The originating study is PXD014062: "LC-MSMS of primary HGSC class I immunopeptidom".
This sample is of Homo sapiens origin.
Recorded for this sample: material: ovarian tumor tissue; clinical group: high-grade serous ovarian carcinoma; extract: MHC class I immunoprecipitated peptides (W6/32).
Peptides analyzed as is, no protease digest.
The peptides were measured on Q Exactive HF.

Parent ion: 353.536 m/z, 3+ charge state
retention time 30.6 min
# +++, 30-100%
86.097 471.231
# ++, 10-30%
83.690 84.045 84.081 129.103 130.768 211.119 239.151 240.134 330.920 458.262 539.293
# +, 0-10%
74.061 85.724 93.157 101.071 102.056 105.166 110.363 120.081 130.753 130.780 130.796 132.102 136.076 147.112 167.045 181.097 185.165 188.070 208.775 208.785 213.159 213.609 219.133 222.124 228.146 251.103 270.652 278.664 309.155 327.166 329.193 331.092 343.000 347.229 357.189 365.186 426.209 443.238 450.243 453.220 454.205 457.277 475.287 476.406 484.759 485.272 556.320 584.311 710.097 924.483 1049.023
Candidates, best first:
1. ARENIQKSL - 99%
Modified residues: none
Calculated monoisotopic mass: 1057.5880 Da
Explained intensity: 55%
Stretches of unproven order: A1-R2
Peak annotations: 84.045 = immonium E-H2O; 84.081 = immonium K-NH3; 86.097 = immonium L/I; 101.071 = immonium Q; 102.056 = immonium E; 132.102 = y1; 211.119 = b2-NH3; 219.133 = y2; 228.146 = b2; 329.193 = a3; 347.229 = y3; 357.189 = b3; 443.238 = a4; 453.220 = b4-H2O; 454.205 = b4-NH3; 457.277 = y4-H2O; 458.262 = y4-NH3; 471.231 = b4; 475.287 = y4; 485.272 = y8-H2O++; 556.320 = a5; 584.311 = b5